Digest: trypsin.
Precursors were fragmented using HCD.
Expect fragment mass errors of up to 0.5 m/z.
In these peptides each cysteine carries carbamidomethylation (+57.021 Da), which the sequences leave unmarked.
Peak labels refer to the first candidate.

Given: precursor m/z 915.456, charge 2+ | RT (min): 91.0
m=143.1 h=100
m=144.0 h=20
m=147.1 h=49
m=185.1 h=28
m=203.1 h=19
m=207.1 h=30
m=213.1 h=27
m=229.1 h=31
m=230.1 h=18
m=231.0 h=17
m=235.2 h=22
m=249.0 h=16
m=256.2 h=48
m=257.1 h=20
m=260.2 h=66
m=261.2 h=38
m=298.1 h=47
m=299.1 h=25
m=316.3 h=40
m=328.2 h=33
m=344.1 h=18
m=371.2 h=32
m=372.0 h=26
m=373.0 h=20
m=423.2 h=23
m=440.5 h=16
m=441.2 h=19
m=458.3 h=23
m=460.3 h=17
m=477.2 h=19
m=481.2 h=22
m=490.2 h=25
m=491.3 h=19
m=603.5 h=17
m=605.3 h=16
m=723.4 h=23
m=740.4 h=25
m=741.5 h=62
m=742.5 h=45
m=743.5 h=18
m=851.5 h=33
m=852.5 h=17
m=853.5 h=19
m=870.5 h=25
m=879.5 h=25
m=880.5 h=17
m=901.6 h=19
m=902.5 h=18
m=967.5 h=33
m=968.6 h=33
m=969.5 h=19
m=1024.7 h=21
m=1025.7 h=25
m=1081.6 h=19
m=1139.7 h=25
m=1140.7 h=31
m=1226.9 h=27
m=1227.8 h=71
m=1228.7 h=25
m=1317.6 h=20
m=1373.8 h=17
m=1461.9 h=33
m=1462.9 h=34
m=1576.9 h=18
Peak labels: y1 +K at 147.1 | y2 +L at 260.2 | y4 +DD at 490.2 | y5 +L at 603.5 | y6 +H at 740.4 | y8 +VQ at 967.5 | y9 +G at 1024.7 | y10 +D at 1139.7 | y12 +FS at 1373.8 | b1 +(+43.01)-V at 143.1 | b2 +L at 256.2 | y6-NH3 at 723.4 | y7-NH3 at 851.5 | y7-NH3 13C at 852.5
Match: (+43.01)-VLNSFSDGVQHLDDLK, 85%
PTMs: carbamylation on the N-terminus; Molecular formula: C79H124N22O28; Matched intensity: 28%; Bonds covered: 11 of 15; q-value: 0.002; Observed mass: 1828.897 Da; Order not fixed by the main ion series: N3-S4, F5-S6, V9-Q10